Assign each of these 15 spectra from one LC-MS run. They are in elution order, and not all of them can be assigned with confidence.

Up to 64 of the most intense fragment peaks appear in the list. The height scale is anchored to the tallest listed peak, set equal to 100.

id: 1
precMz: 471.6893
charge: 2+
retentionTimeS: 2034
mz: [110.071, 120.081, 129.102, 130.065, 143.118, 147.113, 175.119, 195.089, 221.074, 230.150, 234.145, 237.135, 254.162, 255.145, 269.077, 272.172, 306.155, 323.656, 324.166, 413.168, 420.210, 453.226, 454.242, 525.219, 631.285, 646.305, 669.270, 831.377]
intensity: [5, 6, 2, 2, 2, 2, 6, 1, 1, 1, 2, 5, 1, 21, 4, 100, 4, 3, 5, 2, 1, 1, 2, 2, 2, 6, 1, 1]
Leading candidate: FC(+45.99)PEADSK
Certainty: very likely
Calculated monoisotopic mass: 941.3623 Da
Bonds covered: 4 of 7
Source protein: Golgi apparatus protein 1 (Glg1, Q62638)
Precursor neutral mass: 941.364 Da
Order not shown by the fragments: F1-C2, P3-E4, A5-D6
Matched peaks:
  120.081 F immonium
  129.102 y1-H2O
  147.113 y1
  234.145 y2
  269.077 a2
  323.656 y6++
  420.210 y4
  646.305 y6

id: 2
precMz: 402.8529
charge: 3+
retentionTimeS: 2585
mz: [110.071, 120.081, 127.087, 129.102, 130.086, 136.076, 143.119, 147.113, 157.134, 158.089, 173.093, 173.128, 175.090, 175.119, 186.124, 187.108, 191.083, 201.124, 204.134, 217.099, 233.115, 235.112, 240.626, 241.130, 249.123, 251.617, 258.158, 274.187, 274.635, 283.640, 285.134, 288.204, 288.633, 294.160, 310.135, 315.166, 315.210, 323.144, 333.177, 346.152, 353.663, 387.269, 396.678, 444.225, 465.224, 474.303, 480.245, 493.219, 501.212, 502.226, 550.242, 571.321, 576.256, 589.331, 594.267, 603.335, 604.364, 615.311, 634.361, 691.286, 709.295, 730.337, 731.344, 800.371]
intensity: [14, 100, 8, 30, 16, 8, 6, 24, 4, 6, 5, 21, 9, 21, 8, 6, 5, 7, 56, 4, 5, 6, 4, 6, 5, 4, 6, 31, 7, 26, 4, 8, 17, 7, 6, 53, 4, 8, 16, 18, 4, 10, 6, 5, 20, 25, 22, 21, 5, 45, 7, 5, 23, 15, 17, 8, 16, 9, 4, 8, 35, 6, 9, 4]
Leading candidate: EPHFTDFEGK
Certainty: very likely
Calculated monoisotopic mass: 1205.5353 Da
Bonds covered: 4 of 9
Source protein: Sodium-coupled neutral amino acid transporter 3 (Slc38a3, Q9JHZ9)
Precursor neutral mass: 1205.537 Da
Order not shown by the fragments: E1-D6
Matched peaks:
  110.071 H immonium
  120.081 F immonium
  129.102 y1-H2O
  130.086 y1-NH3
  147.113 y1
  158.089 y3-H2O++
  186.124 y2-H2O
  187.108 y2-NH3
  204.134 y2
  240.626 y4++
  249.123 internal-FT
  285.134 internal-HF
  315.166 y3-H2O
  333.177 y3
  346.152 b3-H2O
  480.245 y4
  493.219 b4-H2O
  501.212 internal-HFTD
  594.267 b5-H2O
  709.295 b6-H2O
Probably mixed in: TREDLDSLVR, 3+, precursor 401.88. Ions: y1 175.119, b2 258.158, y2 274.187, y3 387.269, y4 474.303, b4 502.226, y5 589.331, b5 615.311, b6 730.337

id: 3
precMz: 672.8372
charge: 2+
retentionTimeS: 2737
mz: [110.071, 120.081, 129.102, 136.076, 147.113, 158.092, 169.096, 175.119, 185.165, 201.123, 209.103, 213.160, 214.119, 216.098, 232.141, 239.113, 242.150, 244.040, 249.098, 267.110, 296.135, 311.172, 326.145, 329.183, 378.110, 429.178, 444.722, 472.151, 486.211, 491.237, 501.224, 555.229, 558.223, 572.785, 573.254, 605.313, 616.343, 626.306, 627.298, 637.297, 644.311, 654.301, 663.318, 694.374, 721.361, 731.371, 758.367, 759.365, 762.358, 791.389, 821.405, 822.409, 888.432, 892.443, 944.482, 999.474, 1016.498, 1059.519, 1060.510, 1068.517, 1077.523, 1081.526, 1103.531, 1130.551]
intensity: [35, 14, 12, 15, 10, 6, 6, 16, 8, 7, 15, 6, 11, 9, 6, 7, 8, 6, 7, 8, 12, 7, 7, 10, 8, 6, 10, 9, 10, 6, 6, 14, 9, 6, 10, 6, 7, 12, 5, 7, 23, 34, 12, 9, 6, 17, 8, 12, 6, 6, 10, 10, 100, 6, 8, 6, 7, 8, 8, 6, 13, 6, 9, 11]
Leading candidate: AGLSQPQTSGWGR
Certainty: near certain
Calculated monoisotopic mass: 1343.6582 Da
Bonds covered: 7 of 12
Source protein: Leucine rich repeat neuronal 4 (Lrrn4, F1LTX4)
Precursor neutral mass: 1343.660 Da
Order not shown by the fragments: A1-L3, T8-W11
Matched peaks:
  158.092 y1-NH3
  175.119 y1
  232.141 y2
  242.150 b3
  311.172 b4-H2O
  329.183 b4
  444.722 y8++
  663.318 y6
  791.389 y7
  888.432 y8
  999.474 y9-NH3
  1016.498 y9
  1103.531 y10

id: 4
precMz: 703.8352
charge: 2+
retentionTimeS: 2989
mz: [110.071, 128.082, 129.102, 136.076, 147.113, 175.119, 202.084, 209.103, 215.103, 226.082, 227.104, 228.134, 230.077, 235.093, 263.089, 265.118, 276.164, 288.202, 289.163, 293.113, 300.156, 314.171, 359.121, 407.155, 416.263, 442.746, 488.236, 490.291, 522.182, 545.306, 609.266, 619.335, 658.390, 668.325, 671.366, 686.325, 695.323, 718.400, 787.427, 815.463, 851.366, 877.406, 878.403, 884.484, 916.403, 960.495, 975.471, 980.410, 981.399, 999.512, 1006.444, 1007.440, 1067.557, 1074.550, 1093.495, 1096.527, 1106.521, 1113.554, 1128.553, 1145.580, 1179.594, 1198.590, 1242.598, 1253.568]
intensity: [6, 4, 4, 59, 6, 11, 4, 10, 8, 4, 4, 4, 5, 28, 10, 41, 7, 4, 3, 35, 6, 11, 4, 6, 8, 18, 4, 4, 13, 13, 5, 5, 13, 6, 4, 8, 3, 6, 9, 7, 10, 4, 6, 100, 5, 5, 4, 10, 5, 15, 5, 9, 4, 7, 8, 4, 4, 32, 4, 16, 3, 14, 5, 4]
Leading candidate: VDVLENQAM(+15.99)DTR
Certainty: very likely
Calculated monoisotopic mass: 1405.6507 Da
Bonds covered: 7 of 11
Precursor neutral mass: 1405.656 Da
Order not shown by the fragments: V1-D2, N6-Q7, A8-D10
Matched peaks:
  175.119 y1
  215.103 b2
  276.164 y2
  314.171 b3
  609.266 y5
  695.323 p-NH3++
  851.366 y7
  980.410 y8
  1093.495 y9
Probably mixed in: YENDPELEQIR, 2+, precursor 703.33. Ions: y2 288.202, b2 293.113, b3 407.155, y3 416.263, b4 522.182, y4 545.306, y5 658.390, y6 787.427, y7 884.484, y8 999.512, y9 1113.554, y10 1242.598

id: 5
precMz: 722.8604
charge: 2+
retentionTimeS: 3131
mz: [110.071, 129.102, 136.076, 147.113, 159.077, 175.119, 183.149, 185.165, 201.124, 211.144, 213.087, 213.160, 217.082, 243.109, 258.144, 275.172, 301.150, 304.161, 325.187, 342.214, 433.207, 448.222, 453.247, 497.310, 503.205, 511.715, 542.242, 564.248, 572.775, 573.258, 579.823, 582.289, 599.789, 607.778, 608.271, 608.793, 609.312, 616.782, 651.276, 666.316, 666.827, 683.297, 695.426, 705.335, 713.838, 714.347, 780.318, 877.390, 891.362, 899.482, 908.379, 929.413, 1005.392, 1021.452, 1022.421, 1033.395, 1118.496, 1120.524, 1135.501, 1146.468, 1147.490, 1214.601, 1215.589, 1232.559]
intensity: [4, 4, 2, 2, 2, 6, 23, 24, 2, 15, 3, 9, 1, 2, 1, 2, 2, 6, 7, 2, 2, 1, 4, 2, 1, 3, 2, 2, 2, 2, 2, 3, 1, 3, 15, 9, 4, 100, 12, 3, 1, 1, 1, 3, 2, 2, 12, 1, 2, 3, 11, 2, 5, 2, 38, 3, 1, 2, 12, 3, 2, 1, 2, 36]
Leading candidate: LVPLNQESMEER
Certainty: near certain
Calculated monoisotopic mass: 1443.7028 Da
Bonds covered: 11 of 11
Source protein: Nuclear pore complex protein Nup93 (Nup93, Q66HC5)
Precursor neutral mass: 1443.706 Da
Order not shown by the fragments: none
Matched peaks:
  175.119 y1
  183.149 internal-PL-CO
  185.165 a2
  211.144 internal-PL
  213.160 b2
  217.082 internal-ES
  243.109 internal-NQ
  304.161 y2
  325.187 internal-PLN
  433.207 y3
  453.247 internal-PLNQ
  503.205 y8-NH3++
  511.715 y8++
  564.248 y4
  582.289 internal-PLNQE
  607.778 y10-H2O++
  608.271 y10-NH3++
  616.782 y10++
  651.276 y5
  666.316 y11++
  714.347 p-NH3++
  780.318 y6
  908.379 y7
  1005.392 y8-NH3
  1022.421 y8
  1135.501 y9
  1232.559 y10

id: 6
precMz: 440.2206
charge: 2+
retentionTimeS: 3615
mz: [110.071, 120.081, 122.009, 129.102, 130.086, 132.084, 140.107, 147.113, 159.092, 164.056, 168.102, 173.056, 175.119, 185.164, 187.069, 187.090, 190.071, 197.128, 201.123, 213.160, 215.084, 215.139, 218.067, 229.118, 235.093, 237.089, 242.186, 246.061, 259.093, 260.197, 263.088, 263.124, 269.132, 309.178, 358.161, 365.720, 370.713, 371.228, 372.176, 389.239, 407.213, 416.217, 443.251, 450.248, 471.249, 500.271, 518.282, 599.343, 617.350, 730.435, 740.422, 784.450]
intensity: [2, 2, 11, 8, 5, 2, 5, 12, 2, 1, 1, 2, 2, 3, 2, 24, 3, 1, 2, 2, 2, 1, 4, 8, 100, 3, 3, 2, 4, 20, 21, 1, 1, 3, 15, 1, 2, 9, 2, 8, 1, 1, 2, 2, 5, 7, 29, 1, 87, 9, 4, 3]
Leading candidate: C(+45.99)LVEELK
Certainty: near certain
Calculated monoisotopic mass: 878.4242 Da
Bonds covered: 6 of 6
Precursor neutral mass: 878.427 Da
Order not shown by the fragments: none
Matched peaks:
  122.009 a1
  129.102 y1-H2O
  130.086 y1-NH3
  147.113 y1
  185.164 internal-LV-CO
  201.123 internal-VE-CO
  213.160 internal-LV
  229.118 internal-VE
  235.093 a2
  242.186 y2-H2O
  259.093 internal-EE
  260.197 y2
  263.088 b2
  309.178 y5++
  358.161 internal-VEE
  365.720 y6++
  371.228 y3-H2O
  372.176 internal-EEL
  389.239 y3
  500.271 y4-H2O
  518.282 y4
  599.343 y5-H2O
  617.350 y5
  730.435 y6

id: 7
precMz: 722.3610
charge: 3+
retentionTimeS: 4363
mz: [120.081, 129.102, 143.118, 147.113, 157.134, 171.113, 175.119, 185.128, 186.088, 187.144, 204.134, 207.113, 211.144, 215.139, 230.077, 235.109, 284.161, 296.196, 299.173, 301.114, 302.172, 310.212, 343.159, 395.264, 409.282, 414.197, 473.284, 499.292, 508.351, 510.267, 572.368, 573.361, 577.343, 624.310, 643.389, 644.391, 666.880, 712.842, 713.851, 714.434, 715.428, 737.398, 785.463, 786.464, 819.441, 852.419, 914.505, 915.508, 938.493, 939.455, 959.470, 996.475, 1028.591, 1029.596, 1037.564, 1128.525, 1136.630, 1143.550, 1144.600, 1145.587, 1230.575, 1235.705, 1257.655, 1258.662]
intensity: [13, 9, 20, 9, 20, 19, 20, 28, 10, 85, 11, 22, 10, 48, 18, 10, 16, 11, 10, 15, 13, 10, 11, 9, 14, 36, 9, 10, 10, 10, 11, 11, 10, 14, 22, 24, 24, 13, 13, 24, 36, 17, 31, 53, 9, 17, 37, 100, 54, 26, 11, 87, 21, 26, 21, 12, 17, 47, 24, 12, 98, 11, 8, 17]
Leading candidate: VALADNYTTASVADGLQHYR
Certainty: toss-up
Precursor neutral mass: 2164.061 Da
Matched peaks:
  143.118 a2
  171.113 b2
  175.119 y1
  959.470 y8
  1128.525 y10-NH3
  1145.587 y10
Probably mixed in: TLSFGSDLNYATR, 2+, precursor 722.86. Ions: b2 215.139, b3 302.172, y4 510.267, y5 624.310, y6 737.398, y7 852.419, y8 939.455, y9 996.475, y10 1143.550, y11 1230.575

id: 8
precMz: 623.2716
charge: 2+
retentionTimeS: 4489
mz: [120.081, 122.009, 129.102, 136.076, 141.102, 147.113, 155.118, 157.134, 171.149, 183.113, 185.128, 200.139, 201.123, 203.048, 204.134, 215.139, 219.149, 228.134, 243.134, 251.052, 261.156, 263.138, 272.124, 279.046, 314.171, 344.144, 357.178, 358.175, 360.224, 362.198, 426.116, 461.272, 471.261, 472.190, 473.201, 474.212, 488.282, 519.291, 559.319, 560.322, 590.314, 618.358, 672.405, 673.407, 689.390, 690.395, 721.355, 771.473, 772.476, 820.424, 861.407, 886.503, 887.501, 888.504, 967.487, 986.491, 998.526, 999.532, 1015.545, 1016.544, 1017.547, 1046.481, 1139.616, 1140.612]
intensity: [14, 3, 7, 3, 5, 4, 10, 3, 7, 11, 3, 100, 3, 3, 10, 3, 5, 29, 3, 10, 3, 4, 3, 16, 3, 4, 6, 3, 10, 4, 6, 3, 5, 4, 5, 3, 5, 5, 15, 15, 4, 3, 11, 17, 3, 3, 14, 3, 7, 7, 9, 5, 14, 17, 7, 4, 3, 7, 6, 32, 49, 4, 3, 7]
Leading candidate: C(+45.99)EFVMEVTNK
Certainty: near certain
Calculated monoisotopic mass: 1244.5240 Da
Bonds covered: 7 of 9
Source protein: UTP--glucose-1-phosphate uridylyltransferase (Ugp2, A0A9K3Y8H8)
Precursor neutral mass: 1244.529 Da
Order not shown by the fragments: C1-E2, V7-T8
Matched peaks:
  120.081 F immonium
  122.009 a1
  129.102 y1-H2O
  147.113 y1
  251.052 a2
  261.156 y2
  279.046 b2
  426.116 b3
  461.272 y4
  590.314 y5
  721.355 y6
  820.424 y7
  967.487 y8

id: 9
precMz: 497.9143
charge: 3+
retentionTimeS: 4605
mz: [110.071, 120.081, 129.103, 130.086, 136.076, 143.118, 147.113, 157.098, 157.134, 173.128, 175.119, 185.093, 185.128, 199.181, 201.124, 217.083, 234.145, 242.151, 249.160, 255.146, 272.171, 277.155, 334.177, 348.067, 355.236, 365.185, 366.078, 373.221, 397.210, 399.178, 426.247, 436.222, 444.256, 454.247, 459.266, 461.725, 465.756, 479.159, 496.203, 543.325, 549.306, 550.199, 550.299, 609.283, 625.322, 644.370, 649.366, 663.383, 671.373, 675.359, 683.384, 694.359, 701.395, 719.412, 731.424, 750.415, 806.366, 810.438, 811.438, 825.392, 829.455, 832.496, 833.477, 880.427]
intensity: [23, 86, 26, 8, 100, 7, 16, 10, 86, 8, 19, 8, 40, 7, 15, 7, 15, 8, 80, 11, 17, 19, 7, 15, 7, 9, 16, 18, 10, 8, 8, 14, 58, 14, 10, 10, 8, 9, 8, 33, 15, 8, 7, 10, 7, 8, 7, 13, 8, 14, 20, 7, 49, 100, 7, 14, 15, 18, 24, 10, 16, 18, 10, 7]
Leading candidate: ALC(+45.99)SELQGTVATPR
Certainty: near certain
Calculated monoisotopic mass: 1490.7221 Da
Bonds covered: 10 of 13
Precursor neutral mass: 1490.721 Da
Order not shown by the fragments: A1-L2, C3-E5
Matched peaks:
  157.134 a2
  175.119 y1
  185.128 b2
  255.146 y2-NH3
  272.171 y2
  348.067 internal-C(+45.99)SE-H2O
  366.078 internal-C(+45.99)SE
  373.221 y3
  426.247 y4-H2O
  444.256 y4
  479.159 internal-LC(+45.99)SE
  543.325 y5
  550.199 b5
  644.370 y6
  683.384 y7-H2O
  701.395 y7
  811.438 y8-H2O
  829.455 y8

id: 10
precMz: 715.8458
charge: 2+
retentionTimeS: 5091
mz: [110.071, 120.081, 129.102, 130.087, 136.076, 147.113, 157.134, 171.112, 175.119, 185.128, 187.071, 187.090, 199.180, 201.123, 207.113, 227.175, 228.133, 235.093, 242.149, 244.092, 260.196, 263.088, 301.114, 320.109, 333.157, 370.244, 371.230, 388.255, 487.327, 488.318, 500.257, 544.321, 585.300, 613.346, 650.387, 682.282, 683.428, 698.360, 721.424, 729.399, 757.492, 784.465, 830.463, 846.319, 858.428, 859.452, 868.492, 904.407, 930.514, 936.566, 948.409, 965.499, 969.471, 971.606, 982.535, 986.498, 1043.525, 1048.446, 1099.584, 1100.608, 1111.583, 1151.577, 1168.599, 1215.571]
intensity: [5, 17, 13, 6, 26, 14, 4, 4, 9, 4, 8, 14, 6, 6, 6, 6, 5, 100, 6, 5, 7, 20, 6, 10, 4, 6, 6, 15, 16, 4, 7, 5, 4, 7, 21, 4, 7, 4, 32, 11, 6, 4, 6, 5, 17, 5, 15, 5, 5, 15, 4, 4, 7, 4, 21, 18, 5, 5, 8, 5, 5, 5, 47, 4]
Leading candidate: C(+45.99)IGENFAYVQIK
Certainty: near certain
Calculated monoisotopic mass: 1429.6734 Da
Bonds covered: 10 of 11
Source protein: Lanosterol 14-alpha demethylase (Cyp51a1, Q64654)
Precursor neutral mass: 1429.677 Da
Order not shown by the fragments: C1-I2
Matched peaks:
  120.081 F immonium
  129.102 y1-H2O
  130.087 y1-NH3
  136.076 Y immonium
  147.113 y1
  171.112 internal-IG
  187.071 internal-GE
  228.133 internal-VQ
  235.093 a2
  242.149 internal-QI
  244.092 internal-EN
  260.196 y2
  263.088 b2
  301.114 internal-GEN
  320.109 b3
  333.157 internal-NFA
  370.244 y3-H2O
  371.230 y3-NH3
  388.255 y3
  487.327 y4
  650.387 y5
  721.424 y6
  868.492 y7
  982.535 y8
  1111.583 y9
  1151.577 y10-NH3
  1168.599 y10

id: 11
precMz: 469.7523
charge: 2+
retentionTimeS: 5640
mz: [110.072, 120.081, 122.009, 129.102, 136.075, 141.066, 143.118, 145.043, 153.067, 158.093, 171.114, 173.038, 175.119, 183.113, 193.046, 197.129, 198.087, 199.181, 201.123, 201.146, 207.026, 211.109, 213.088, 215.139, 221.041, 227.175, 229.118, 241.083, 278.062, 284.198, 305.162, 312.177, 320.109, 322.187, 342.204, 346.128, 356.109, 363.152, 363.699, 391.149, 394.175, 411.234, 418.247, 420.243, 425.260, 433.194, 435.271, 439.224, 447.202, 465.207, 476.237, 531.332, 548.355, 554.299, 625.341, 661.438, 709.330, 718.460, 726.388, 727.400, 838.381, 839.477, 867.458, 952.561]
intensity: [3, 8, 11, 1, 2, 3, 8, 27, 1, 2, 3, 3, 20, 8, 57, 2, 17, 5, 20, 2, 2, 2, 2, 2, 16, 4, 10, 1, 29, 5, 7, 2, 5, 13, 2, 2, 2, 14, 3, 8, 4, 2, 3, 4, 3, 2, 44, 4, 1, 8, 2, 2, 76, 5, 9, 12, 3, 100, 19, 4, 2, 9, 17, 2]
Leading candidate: AC(+45.99)GLIIFR
Certainty: near certain
Calculated monoisotopic mass: 937.4878 Da
Bonds covered: 7 of 7
Source protein: Bis(5'-nucleosyl)-tetraphosphatase [asymmetrical] (Nudt2, Q6PEC0)
Precursor neutral mass: 937.490 Da
Order not shown by the fragments: none
Matched peaks:
  120.081 F immonium
  143.118 internal-GL-CO
  158.093 y1-NH3
  171.114 internal-GL
  175.119 y1
  193.046 a2
  199.181 internal-LI-CO
  207.026 internal-C(+45.99)G
  221.041 b2
  227.175 internal-LI
  278.062 b3
  284.198 internal-GLI
  305.162 y2-NH3
  320.109 internal-C(+45.99)GL
  322.187 y2
  363.152 a4
  391.149 b4
  418.247 y3-NH3
  433.194 internal-C(+45.99)GLI
  435.271 y3
  531.332 y4-NH3
  548.355 y4
  661.438 y5
  718.460 y6
  867.458 y7
Probably mixed in: EVLDILTAELHR, 3+, precursor 470.27. Ions: b2 229.118, y2 312.177, b3 342.204, y3 425.260, y5 625.341, y6 726.388, y7 839.477, y8 952.561

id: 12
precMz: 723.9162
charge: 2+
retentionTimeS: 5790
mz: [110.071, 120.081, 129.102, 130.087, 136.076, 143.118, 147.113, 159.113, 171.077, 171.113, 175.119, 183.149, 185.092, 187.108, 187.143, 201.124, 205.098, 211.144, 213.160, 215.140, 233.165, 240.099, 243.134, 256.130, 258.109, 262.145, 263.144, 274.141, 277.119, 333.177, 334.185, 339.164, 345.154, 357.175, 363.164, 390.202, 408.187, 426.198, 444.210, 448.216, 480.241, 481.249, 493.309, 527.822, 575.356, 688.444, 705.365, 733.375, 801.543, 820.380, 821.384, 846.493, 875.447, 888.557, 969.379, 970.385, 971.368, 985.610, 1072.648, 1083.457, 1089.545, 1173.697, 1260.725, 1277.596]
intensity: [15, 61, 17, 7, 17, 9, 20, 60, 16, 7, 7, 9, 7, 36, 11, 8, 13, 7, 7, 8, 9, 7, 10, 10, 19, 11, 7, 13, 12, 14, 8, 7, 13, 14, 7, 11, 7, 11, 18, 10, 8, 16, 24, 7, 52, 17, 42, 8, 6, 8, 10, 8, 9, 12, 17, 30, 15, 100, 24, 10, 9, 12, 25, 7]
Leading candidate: SVSTSPSILPAFLK
Certainty: near certain
Calculated monoisotopic mass: 1445.8130 Da
Bonds covered: 8 of 13
Source protein: GPRIN family member 3 (Gprin3, A0ABK0LZG4)
Precursor neutral mass: 1445.818 Da
Order not shown by the fragments: S1-V2, S7-I8, P10-L13
Matched peaks:
  120.081 F immonium
  129.102 y1-H2O
  130.087 y1-NH3
  147.113 y1
  159.113 a2
  183.149 internal-LP-CO
  185.092 internal-SP
  187.108 b2
  201.124 internal-SI
  211.144 internal-LP
  256.130 b3-H2O
  274.141 b3
  357.175 b4-H2O
  444.210 b5-H2O
  493.309 y9++
  527.822 y10-H2O++
  575.356 y5
  688.444 y6
  888.557 y8
  985.610 y9
  1072.648 y10
  1173.697 y11
  1260.725 y12
Probably mixed in: FGGTIC(+45.99)SGDIWDK, 2+, precursor 722.82. Ions: b2 205.098, b4 363.164, y3 448.216, y7 820.380, y8 969.379

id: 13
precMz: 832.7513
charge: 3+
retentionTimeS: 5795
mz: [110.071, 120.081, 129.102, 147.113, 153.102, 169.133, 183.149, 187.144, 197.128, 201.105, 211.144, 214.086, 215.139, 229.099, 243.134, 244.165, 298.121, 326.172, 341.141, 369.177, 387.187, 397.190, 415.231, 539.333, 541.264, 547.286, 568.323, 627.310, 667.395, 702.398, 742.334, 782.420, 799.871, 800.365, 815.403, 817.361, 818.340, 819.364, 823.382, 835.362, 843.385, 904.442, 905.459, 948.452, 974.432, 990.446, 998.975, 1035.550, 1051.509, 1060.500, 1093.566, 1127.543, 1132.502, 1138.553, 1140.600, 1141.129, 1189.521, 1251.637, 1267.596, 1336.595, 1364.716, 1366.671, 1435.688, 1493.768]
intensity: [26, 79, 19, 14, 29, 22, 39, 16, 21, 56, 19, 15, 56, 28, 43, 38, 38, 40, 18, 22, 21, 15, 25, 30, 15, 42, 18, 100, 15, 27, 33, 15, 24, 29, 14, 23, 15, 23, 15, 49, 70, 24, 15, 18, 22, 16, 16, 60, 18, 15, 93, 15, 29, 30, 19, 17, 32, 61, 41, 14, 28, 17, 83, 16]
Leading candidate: IEGSITGPC(+45.99)VEIGTPDVDVHGLGGK
Certainty: very likely
Calculated monoisotopic mass: 2495.2036 Da
Bonds covered: 12 of 24
Precursor neutral mass: 2495.232 Da
Order not shown by the fragments: I1-E2, G3-S4, G7-V10, G13-T14, P15-V17, H20-G24
Matched peaks:
  110.071 H immonium
  129.102 y1-H2O
  147.113 y1
  215.139 a2
  243.134 b2
  369.177 b4-H2O
  387.187 b4
  547.286 y11++
  568.323 y6
  667.395 y7
  782.420 y8
  948.452 y19++
  998.975 y20++
  1093.566 y11
  1127.543 y23++
  1132.502 b11
  1251.637 y13
  1364.716 y14
  1493.768 y15

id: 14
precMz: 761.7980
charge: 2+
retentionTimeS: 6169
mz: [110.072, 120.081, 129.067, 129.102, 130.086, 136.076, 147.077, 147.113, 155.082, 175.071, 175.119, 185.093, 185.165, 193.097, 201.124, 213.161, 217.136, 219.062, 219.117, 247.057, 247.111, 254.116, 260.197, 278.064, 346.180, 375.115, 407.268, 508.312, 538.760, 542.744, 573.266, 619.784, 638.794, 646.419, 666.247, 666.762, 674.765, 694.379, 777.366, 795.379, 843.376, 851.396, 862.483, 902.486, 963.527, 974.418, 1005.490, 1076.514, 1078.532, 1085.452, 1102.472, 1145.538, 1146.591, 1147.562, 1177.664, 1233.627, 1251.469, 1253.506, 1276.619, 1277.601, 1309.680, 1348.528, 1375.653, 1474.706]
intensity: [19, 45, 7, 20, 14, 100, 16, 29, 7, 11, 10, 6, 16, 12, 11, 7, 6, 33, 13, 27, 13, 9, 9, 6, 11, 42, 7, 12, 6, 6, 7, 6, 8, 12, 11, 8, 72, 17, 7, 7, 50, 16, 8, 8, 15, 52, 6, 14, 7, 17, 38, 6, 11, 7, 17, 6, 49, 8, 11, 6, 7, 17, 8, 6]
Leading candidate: SSPC(+45.99)QMC(+45.99)GETFLK
Certainty: near certain
Calculated monoisotopic mass: 1521.5794 Da
Bonds covered: 10 of 12
Source protein: Tetraspanin-31 (Tspan31, Q5U1V9)
Precursor neutral mass: 1521.581 Da
Order not shown by the fragments: G8-E9
Matched peaks:
  120.081 F immonium
  129.102 y1-H2O
  130.086 y1-NH3
  147.077 a2
  147.113 y1
  175.071 b2
  185.093 internal-SP
  219.062 internal-PC(+45.99)-CO
  247.057 internal-PC(+45.99)
  254.116 b3-H2O
  260.197 y2
  278.064 internal-C(+45.99)Q
  375.115 internal-PC(+45.99)Q
  407.268 y3
  508.312 y4
  666.247 y11-NH3++
  674.765 y11++
  694.379 y6
  843.376 y7
  974.418 y8
  1085.452 y9-NH3
  1102.472 y9
  1251.469 y10
  1348.528 y11

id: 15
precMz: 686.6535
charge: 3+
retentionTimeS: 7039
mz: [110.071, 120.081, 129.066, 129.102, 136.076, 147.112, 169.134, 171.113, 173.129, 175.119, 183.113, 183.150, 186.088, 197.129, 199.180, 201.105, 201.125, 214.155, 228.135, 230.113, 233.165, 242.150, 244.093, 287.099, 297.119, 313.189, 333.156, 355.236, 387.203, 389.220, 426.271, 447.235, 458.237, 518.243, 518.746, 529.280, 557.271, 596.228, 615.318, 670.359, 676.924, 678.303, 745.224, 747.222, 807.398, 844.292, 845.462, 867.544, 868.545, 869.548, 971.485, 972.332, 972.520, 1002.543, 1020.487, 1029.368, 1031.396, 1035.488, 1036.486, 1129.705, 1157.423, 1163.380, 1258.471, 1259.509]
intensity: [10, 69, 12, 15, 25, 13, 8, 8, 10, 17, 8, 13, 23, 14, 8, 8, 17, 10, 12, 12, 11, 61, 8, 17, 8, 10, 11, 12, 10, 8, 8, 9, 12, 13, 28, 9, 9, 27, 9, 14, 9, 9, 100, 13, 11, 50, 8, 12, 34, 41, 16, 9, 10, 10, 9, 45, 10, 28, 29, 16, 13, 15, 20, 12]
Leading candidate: GALLANFLTQGQVC(+45.99)C(+45.99)NGTR
Certainty: near certain
Calculated monoisotopic mass: 2056.9315 Da
Bonds covered: 12 of 18
Source protein: 4-trimethylaminobutyraldehyde dehydrogenase (Aldh9a1, Q9JLJ3)
Precursor neutral mass: 2056.939 Da
Order not shown by the fragments: G1-A2, N6-L8, G11-Q12, N16-T18
Matched peaks:
  120.081 F immonium
  129.066 b2
  175.119 y1
  186.088 internal-AN
  214.155 a3
  228.135 internal-QV
  230.113 internal-TQ
  242.150 b3
  333.156 internal-ANF
  355.236 b4
  426.271 b5
  447.235 y4
  596.228 y5
  670.359 b7-NH3
  745.224 y6
  844.292 y7
  1029.368 y9
  1157.423 y10
  1258.471 y11

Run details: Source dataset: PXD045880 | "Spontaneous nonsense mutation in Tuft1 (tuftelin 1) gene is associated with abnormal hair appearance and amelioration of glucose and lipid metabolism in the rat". The sample comes from Rattus norvegicus. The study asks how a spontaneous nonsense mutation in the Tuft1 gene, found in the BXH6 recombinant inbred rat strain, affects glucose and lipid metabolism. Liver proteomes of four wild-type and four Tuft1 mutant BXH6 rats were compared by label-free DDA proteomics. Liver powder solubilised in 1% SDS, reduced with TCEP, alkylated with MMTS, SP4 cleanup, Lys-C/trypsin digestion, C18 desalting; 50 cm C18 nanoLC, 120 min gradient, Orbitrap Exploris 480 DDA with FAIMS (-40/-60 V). The sample: strain: BXH6 recombinant inbred; material: liver; genotype: wild type. Cleavage enzyme: trypsin. The peptide ions were fragmented by HCD; the mass spectrometer was Orbitrap Exploris 480.